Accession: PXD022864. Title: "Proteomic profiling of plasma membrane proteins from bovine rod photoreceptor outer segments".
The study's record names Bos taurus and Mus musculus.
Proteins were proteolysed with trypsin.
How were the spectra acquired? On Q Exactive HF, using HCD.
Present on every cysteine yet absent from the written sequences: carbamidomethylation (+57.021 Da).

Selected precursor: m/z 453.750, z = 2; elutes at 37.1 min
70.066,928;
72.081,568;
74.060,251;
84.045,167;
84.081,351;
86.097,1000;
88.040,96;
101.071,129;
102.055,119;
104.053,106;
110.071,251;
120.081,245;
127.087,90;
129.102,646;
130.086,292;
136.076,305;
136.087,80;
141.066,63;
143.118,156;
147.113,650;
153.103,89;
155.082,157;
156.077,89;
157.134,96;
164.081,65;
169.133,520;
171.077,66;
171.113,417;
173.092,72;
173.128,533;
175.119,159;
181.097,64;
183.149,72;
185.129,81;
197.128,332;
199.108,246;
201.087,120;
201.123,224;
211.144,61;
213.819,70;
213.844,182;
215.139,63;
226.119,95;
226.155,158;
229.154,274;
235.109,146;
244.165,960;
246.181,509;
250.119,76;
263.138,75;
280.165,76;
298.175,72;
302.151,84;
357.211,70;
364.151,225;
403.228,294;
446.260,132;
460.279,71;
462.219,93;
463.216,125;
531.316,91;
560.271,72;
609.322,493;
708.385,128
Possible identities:
1. TPVYAEVK, 0.99
Mods: none | Calculated monoisotopic mass: 905.4858 Da | Share of listed intensity explained: 51% | Backbone bonds with an ion: 6 of 7 | Observed mass: 905.485 Da
Interpreted peaks:
  147.113 y1
  246.181 y2
  446.260 y4
  609.322 y5
  708.385 y6
  403.228 y7(2+)
  199.108 b2
  298.175 b3
  129.102 y1-H2O
  130.086 y1-NH3
  229.154 y2-NH3
  357.211 y3-H2O
  181.097 b2-H2O
  280.165 b3-H2O
  74.060 a1
  171.113 a2
  364.151 internal YAE
  463.216 internal VYAE
  560.271 internal PVYAE
  70.066 P immonium
  72.081 V immonium
  84.045 E-H2O immonium
  84.081 K-NH3 immonium
  102.055 E immonium
  136.076 Y immonium